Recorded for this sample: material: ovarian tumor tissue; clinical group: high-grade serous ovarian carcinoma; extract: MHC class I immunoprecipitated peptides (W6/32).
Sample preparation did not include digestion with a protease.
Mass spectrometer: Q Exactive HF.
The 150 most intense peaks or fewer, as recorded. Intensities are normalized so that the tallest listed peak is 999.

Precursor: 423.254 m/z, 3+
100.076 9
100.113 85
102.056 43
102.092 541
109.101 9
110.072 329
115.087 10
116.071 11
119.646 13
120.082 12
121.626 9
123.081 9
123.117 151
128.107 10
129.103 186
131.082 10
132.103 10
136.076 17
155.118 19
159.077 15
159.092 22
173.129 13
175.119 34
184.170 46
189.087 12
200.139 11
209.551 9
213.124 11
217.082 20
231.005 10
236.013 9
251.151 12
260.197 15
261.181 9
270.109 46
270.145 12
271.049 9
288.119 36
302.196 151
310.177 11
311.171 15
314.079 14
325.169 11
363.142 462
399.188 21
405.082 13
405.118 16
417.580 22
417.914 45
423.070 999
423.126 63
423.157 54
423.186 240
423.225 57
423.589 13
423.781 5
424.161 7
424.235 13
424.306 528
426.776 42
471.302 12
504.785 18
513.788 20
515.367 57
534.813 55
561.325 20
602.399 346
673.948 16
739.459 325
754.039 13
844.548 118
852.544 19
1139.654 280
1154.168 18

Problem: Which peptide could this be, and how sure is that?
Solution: KASELHSVRKL [99%]

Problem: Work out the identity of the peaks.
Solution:
mz,ion
102.056,immonium E
110.072,immonium H
131.082,int(AS-CO)
132.103,y1
159.077,int(AS)
189.087,int(SE-CO)
200.139,b2
217.082,int(SE)
251.151,int(LH)
260.197,y2
270.109,int(ASE-H2O)
270.145,b3-NH3
288.119,int(ASE)
325.169,b6-NH3 2+
399.188,b4-NH3
417.580,precursor-NH3 3+
426.776,y7 2+
471.302,int(SVRK)
504.785,b9 2+
515.367,y4
534.813,y9 2+
561.325,y10-H2O 2+
602.399,y5
739.459,y6
852.544,y7
1139.654,y10

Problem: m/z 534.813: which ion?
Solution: The peak at m/z 534.813 is assigned to y9 2+, which represents the last 9 residues (SELHSVRKL), charge 2+.